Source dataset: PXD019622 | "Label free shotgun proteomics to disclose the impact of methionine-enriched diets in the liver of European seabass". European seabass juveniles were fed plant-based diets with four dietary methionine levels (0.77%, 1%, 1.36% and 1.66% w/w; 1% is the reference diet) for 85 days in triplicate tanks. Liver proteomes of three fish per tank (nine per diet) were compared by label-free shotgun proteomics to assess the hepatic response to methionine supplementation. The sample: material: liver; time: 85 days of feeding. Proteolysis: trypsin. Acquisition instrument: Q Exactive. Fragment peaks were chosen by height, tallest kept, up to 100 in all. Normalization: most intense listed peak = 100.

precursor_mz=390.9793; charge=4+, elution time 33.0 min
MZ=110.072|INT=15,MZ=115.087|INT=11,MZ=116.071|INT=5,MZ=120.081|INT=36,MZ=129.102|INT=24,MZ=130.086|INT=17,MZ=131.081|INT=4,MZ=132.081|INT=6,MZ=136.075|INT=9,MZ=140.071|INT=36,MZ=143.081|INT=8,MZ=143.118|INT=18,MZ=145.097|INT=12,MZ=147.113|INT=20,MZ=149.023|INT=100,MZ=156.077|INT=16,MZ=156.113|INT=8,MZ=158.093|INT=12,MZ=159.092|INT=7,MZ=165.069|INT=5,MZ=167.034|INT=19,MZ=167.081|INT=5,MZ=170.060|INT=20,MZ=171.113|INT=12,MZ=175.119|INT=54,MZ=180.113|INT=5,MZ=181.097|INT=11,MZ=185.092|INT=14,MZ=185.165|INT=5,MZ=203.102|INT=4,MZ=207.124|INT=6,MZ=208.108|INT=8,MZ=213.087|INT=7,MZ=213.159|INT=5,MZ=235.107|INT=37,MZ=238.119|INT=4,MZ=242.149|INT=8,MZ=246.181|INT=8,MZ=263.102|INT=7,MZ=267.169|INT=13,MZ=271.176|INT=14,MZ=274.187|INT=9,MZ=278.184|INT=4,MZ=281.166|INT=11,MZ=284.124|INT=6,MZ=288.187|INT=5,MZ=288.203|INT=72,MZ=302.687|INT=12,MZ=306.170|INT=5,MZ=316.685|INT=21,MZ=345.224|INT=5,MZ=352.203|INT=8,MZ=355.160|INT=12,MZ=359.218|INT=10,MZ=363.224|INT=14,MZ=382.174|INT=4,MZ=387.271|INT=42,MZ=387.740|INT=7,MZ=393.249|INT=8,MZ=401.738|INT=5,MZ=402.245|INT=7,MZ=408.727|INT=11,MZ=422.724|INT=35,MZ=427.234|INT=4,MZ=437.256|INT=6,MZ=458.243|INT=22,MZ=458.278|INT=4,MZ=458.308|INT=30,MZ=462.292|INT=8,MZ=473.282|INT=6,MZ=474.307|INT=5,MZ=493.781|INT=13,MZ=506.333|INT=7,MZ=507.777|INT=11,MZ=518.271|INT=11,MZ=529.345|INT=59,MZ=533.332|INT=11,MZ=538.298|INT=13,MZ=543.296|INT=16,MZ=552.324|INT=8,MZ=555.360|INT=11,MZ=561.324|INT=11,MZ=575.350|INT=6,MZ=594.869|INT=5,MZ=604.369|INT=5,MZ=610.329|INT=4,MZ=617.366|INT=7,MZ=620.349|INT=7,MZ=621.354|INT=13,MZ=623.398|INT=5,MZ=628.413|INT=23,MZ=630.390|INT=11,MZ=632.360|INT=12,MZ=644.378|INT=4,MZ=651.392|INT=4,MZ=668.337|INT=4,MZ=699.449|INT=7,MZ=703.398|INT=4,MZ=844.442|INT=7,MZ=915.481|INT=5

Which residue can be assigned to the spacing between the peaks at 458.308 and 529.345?
Between the peaks lies a gap of 71.037, matching alanine (A), for which the residue mass is 71.037.

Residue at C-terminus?
R = arginine.

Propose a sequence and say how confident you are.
{"ETAAVRPHAVAAVLR": 0.99}

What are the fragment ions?
- 110.072: immonium H
- 158.093: y1-NH3
- 175.119: y1
- 203.102: a2
- 213.087: b2-H2O
- 242.149: internal-AAV
- 271.176: y2-NH3
- 284.124: b3-H2O
- 288.203: y2
- 355.160: b4-H2O
- 387.271: y3
- 422.724: b8-H2O++
- 458.243: b9-H2O++
- 458.308: y4
- 507.777: b10-H2O++
- 529.345: y5
- 543.296: b11-H2O++
- 594.869: y11++
- 610.329: b6-H2O
- 628.413: y6
- 630.390: y12++
- 699.449: y7
- 844.442: b8-H2O
- 915.481: b9-H2O